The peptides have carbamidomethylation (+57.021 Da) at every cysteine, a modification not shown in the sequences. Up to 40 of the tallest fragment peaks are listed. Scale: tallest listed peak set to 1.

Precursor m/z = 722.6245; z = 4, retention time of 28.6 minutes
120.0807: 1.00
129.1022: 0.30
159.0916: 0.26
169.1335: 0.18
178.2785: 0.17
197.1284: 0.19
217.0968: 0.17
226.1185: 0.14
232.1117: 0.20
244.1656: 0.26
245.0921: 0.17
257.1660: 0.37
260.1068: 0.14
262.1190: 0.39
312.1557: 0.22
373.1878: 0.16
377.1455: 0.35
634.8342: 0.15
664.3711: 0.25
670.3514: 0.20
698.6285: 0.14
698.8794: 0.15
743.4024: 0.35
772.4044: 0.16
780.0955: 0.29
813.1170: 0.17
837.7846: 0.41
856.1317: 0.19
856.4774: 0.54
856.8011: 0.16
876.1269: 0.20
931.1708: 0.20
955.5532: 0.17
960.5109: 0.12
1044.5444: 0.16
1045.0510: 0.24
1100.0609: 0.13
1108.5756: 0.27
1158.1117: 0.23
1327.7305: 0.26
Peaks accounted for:
244.1656  y2 +PK
743.4024  y7
856.4774  y8 +I
955.5532  y9 +V
1327.7305  y12 +PFQ
664.3711  y12²⁺
1044.5444  y18²⁺
1108.5756  y19²⁺ +Q
1158.1117  y20²⁺ +V
772.4044  y20³⁺
837.7846  y22³⁺ +PV
876.1269  y23³⁺ +D
262.1190  b2 +FN
377.1455  b3 +D
129.1022  y1-H2O
1100.0609  y19-NH3²⁺
245.0921  b2-NH3
169.1335  PV-CO internal
197.1284  PV internal
312.1557  DPV internal
373.1878  PFQ internal
120.0807  imm. F
159.0916  imm. W
1045.0510  y18²⁺+i
Putative peptide: FNDPVVQSDMKLWPFQVINEAGKPK [0.90]
Modified residues: none
Calculated monoisotopic mass: 2886.4738 Da
Mass error: -1.7 ppm
Cleavages seen: 10 of 24
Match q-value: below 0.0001
Neutral mass: 2886.469 Da
Residues whose order the peaks leave open: F1-N2, P4-V5, S8-W13, P14-Q16, N19-K23, P24-K25

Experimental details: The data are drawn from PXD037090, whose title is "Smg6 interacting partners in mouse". Species of origin: Mus musculus. The study asks how the NMD endonuclease SMG6 acts in male germ cells and whether it links to the chromatoid body and the piRNA pathway. Testis lysates from adult mice were immunoprecipitated with anti-SMG6, anti-SMG7 or rabbit IgG control, and the bound proteins were identified by mass spectrometry. Experimental condition: material: chromatoid body from testis; genotype: control (Smg6 floxed, Ngn3-Cre negative); extract: DDX4 immunoprecipitation (chromatoid body isolation). The protease here was trypsin. Fragmentation: HCD; instrument: LTQ Orbitrap Elite.